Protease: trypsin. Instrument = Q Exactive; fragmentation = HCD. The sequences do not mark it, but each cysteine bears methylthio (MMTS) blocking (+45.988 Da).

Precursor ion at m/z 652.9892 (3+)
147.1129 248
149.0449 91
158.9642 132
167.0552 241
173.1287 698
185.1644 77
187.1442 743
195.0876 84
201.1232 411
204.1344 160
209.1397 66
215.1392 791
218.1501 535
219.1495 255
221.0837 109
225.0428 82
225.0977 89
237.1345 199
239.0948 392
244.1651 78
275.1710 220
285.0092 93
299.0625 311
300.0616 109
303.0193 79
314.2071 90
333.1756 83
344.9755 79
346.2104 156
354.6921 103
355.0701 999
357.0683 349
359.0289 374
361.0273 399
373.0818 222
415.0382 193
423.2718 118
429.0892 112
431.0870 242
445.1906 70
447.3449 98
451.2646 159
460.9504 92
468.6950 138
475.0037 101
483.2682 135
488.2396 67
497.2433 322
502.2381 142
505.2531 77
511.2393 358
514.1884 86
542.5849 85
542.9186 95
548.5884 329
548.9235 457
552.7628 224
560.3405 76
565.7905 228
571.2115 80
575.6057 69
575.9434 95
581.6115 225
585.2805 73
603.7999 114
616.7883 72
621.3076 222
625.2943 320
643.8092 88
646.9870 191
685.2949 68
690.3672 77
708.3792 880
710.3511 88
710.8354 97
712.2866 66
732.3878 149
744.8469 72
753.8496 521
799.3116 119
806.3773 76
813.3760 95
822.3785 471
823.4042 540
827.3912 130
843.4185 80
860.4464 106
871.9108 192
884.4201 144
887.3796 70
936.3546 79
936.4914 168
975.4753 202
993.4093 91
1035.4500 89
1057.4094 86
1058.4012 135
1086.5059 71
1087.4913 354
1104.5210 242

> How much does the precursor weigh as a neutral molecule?
Result 1955.946 Da; calc: (m/z − 1.00728) × 3.

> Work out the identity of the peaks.
y7+ at 708.38 | b2+ at 215.14 | a2+ at 187.14 | y8+ at 823.40 | y15++ at 753.85 | y16++ at 822.38 | y16+++ 13C at 548.92 | b10++ at 511.24 | y16+++ at 548.59 | b12++ at 625.29 | y1+ at 147.11 | y11++ at 565.79 | y17+++ at 581.61 | y3+ at 275.17 | y17++ at 871.91 | p-H2O+++ at 646.99 | y9+ at 936.49 | y2+ at 204.13 | b4+ at 451.26 | y4+ at 346.21 | b9+ at 884.42 | b10-H2O++ at 502.24 | y5+ at 483.27 | b8+ at 827.39 | a4+ at 423.27 | y7++ at 354.69 | y16-H2O++ at 813.38 | b3+ at 314.21 | internal PQHAA at 505.25 | b15++ at 806.38 | y15-H2O++ at 744.85

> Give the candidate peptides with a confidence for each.
TLVHSSSDGHIDPQHAAGK (firm, 99%)